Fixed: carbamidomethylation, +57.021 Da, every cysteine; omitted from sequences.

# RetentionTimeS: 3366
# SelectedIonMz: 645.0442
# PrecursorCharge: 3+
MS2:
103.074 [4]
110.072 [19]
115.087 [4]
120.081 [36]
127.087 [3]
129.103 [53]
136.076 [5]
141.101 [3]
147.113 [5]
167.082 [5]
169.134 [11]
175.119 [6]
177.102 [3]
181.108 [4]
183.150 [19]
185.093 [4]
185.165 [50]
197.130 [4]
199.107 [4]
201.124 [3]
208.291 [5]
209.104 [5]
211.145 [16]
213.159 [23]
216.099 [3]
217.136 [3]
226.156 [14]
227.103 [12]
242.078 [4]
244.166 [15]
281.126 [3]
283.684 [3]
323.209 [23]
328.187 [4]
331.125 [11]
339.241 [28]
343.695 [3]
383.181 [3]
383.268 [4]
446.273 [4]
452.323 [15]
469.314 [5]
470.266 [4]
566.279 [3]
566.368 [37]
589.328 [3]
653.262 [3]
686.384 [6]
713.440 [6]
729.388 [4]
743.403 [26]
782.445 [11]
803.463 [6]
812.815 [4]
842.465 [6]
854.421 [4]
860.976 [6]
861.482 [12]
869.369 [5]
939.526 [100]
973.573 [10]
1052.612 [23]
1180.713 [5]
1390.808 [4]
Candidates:
* VLDSGAPIKIPVGPE[+14.0157]TLGR [fairly high, 90%]
Molecular formula: C87H149N23O26 | Calculated mass: 1932.1044 Da | Precursor mass error: +3.3 ppm | From protein: ATP synthase F(1) complex subunit beta, mitochondrial (ATP5F1B, P06576) | Residues: 125-143
Ion assignments: 939.526 (y9) | 185.165 (a2) | 339.241 (internal PIK) | 743.403 (y7) | 1052.612 (y10) | 213.159 (b2) | 452.323 (internal PIKI) | 331.125 (internal DSGA) | 686.384 (y6) | 175.119 (y1) | 803.463 (y16++) | 860.976 (y17++) | 842.465 (y8) | 1180.713 (y11) | 470.266 (y9++) | 328.187 (b3) | 446.273 (y4) | 343.695 (y6++) | 216.099 (internal SGA) | 589.328 (y5)

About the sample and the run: In terms of species, the sample is from Homo sapiens. Conditions of this sample: run type: fraction series; material: kidney cortex biopsy, pooled; fraction: gel slice 13. Digestion of the proteins employed trypsin. The spectra were recorded on Q Exactive HF.